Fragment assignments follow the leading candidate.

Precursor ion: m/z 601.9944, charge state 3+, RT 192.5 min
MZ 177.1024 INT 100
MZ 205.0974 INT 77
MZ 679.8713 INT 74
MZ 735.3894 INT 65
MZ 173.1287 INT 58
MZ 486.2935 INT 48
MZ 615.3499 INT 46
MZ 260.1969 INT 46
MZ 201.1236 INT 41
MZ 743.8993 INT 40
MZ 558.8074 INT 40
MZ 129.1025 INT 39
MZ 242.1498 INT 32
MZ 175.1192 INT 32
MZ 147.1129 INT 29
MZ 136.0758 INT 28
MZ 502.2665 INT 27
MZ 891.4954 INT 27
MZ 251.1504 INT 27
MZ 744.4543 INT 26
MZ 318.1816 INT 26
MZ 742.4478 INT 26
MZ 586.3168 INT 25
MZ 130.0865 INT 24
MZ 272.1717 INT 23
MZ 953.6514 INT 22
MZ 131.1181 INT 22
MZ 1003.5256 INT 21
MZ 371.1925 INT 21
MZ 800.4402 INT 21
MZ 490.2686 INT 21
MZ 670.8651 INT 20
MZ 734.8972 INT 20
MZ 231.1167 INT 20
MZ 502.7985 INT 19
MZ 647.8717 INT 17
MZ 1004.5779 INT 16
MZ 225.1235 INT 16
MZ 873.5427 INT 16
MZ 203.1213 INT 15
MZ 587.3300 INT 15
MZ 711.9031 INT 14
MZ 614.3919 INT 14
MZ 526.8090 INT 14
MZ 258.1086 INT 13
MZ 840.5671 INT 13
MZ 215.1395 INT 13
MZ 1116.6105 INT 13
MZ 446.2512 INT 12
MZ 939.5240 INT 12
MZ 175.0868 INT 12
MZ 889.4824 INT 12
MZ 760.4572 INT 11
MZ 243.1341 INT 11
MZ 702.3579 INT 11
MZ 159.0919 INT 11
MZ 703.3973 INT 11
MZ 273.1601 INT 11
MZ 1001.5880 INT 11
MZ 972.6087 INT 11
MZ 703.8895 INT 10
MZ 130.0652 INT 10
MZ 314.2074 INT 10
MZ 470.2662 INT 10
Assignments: 147.1129 y1 | 260.1969 y2 | 486.2935 y4 | 614.3919 y5 | 742.4478 y7 | 889.4824 y8 | 1003.5256 y9 | 502.2665 y9^2 | 1116.6105 y10 | 558.8074 y10^2 | 615.3499 y11^2 | 679.8713 y12^2 | 743.8993 y13^2 | 800.4402 y14^2 | 205.0974 b2 | 318.1816 b3 | 129.1025 y1-H2O | 130.0865 y1-NH3 | 939.5240 y9-CH4SO | 470.2662 y9-CH4SO^2 | 526.8090 y10-CH4SO^2 | 647.8717 y12-CH4SO^2 | 670.8651 y12-H2O^2 | 711.9031 y13-CH4SO^2 | 734.8972 y13-H2O^2 | 735.3894 y13-NH3^2 | 177.1024 a2 | 215.1395 int(EL-CO) | 225.1235 int(EL-H2O) | 242.1498 int(LQ) | 243.1341 int(EL) | 258.1086 int(QE) | 371.1925 int(LQE)
Proposed sequence: GFLQELLNM(+15.99)GAKPELK - confident
Elemental formula: C81H134N20O24S
Mass error: +0.7 ppm
Matched intensity: 63%
Cleavages seen: 12 of 15
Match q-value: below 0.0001
Protein match: TATA box-binding protein-associated factor RNA polymerase I subunit B (TAF1B, Q9VH20)
Residues: 92-107
Neutral mass: 1802.961 Da

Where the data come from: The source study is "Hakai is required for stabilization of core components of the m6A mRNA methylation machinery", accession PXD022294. The material is from Drosophila melanogaster. The sample: strain: S2R+; material: cells; genotype: control knockdown (lacZ dsRNA). Proteins were digested with trypsin. Fragmentation was carried out by HCD, with Q Exactive Plus as the instrument.